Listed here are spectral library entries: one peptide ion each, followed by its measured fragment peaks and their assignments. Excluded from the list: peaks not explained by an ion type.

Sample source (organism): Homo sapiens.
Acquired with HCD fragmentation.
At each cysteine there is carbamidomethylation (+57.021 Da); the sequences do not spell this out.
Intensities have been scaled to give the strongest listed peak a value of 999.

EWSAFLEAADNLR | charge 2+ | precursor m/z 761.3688
[901.476, 999] "y8" / [788.389, 751] "y7" / [1048.543, 662] "y9" / [1206.613, 599] "y11" / [659.348, 592] "y6" /
[288.134, 378] "a2" / [298.118, 315] "b2-H2O" / [175.119, 303] "y1" / [402.246, 280] "y3" / [456.188, 280] "b4-H2O" /
[385.150, 267] "b3-H2O" / [1119.581, 243] "y10" / [588.310, 241] "y5" / [120.081, 222] "imm F" / [316.129, 167] "b2" /
[517.276, 133] "y4" / [603.258, 132] "b5-H2O" / [642.324, 92] "y6-NH3"
Est. probability: 99%

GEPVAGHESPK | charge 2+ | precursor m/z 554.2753
[461.243, 999] "y9²⁺" / [159.076, 762] "a2" / [110.071, 641] "imm H" / [129.102, 394] "y1-H2O" / [187.071, 387] "b2" /
[244.165, 377] "y2" / [331.196, 313] "y3" / [147.113, 273] "y1" / [284.125, 188] "b3" / [130.086, 188] "y1-NH3" /
[268.167, 169] "PVA internal" / [460.246, 156] "y4" / [325.189, 150] "PVAG internal" / [266.126, 143] "AGH internal"
Est. probability: 99%

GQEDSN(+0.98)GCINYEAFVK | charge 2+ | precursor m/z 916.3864
[186.087, 999] "b2" / [169.061, 637] "b2-NH3" / [870.436, 537] "y7" / [464.287, 530] "y4" / [246.181, 326] "y2" /
[593.329, 323] "y5" / [756.394, 320] "y6" / [147.113, 306] "y1" / [1200.574, 283] "y10" / [393.249, 249] "y3" /
[1402.632, 220] "y12" / [983.519, 214] "y8" / [1316.601, 211] "y11+i" / [1315.595, 200] "y11" / [315.130, 192] "b3" /
[120.081, 191] "imm F" / [129.102, 171] "y1-H2O" / [130.086, 171] "y1-NH3" / [1143.550, 165] "y9" / [478.193, 165] "NYEA internal" /
[298.104, 154] "b3-NH3" / [136.076, 149] "imm Y" / [333.086, 117] "N(+0.98)GC internal" / [1517.668, 115] "y13" / [278.114, 106] "NY internal" /
[245.077, 106] "ED internal" / [407.157, 102] "NYE internal" / [413.131, 90] "b4-NH3" / [364.150, 85] "YEA internal" / [388.166, 84] "CIN internal"
Est. probability: 90%

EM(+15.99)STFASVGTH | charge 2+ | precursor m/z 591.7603
[156.078, 999] "y1" / [259.076, 847] "b2-H2O" / [571.287, 714] "y6" / [314.148, 656] "y3" / [718.355, 479] "y7" /
[500.246, 415] "y5" / [120.081, 413] "imm F" / [110.072, 412] "imm H" / [257.126, 258] "y2" / [906.432, 226] "y9" /
[213.088, 122] "b2-CH4SO" / [413.217, 122] "y4" / [346.109, 113] "b3-H2O" / [553.275, 107] "y6-H2O" / [277.087, 106] "b2"
Est. probability: 99%

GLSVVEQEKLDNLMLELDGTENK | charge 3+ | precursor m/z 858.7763
[1018.518, 999] "y9" / [905.433, 849] "y8" / [548.275, 739] "y5" / [776.388, 732] "y7" / [663.302, 642] "y6" /
[1149.562, 525] "y10" / [240.137, 516] "b3-H2O" / [143.120, 416] "a2" / [339.207, 413] "b4-H2O" / [258.148, 343] "b3" /
[713.392, 304] "b7" / [261.159, 303] "y2" / [171.115, 286] "b2" / [129.104, 286] "y1-H2O" / [357.218, 197] "b4" /
[887.423, 168] "y8-H2O" / [159.115, 167] "SV-CO internal" / [1312.694, 165] "b12" / [1060.529, 164] "y18²⁺+i" / [1109.564, 146] "y19²⁺" /
[842.439, 145] "b8" / [187.110, 145] "SV internal" / [390.203, 142] "y3" / [243.137, 141] "LE internal" / [147.115, 138] "y1" /
[656.851, 132] "b12²⁺" / [217.140, 127] "LM-CO internal" / [1198.645, 127] "b11" / [491.252, 110] "y4" / [438.280, 108] "b5-H2O" /
[245.135, 105] "LM internal" / [888.414, 102] "y8-NH3" / [1060.033, 102] "y18²⁺"
Est. probability: 99%